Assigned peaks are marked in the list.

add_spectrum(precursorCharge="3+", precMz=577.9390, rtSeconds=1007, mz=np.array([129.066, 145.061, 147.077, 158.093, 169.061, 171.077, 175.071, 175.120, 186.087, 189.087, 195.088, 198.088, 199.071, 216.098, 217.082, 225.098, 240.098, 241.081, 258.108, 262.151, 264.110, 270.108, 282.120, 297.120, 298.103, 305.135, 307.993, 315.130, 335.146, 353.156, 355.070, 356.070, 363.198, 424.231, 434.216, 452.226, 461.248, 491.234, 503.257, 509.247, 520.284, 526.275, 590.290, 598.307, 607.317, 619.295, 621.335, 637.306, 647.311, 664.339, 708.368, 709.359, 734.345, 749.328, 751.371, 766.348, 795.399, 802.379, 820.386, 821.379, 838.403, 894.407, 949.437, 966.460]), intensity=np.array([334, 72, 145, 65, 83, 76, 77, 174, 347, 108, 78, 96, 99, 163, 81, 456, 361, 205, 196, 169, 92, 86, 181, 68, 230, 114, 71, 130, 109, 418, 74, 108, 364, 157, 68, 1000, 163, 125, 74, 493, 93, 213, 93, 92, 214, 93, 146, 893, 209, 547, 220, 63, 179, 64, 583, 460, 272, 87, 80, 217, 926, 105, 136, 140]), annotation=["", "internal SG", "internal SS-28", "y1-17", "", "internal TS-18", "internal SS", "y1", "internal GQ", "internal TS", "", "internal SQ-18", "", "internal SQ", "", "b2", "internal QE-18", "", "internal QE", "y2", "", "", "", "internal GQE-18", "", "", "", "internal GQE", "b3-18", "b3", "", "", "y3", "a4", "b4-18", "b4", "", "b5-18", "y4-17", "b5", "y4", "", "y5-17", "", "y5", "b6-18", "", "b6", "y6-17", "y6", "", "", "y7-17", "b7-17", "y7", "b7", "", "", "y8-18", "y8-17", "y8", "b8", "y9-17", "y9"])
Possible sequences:
* HSQVGQEQSSGSR[+0.9840]TSR: fairly high, 90%
Modified residues: citrullination on R13 | Molecular formula: C66H110N26O29 | Calculated monoisotopic mass: 1730.7932 Da | Error: +1.1 ppm | Explained intensity: 77% | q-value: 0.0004 | Protein's organism: Homo sapiens

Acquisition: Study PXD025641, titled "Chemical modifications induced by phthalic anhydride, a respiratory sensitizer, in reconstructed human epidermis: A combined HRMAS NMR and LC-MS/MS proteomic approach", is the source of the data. Source species: Homo sapiens. Proteins were proteolysed with trypsin. The mass spectrometer was Q Exactive HF.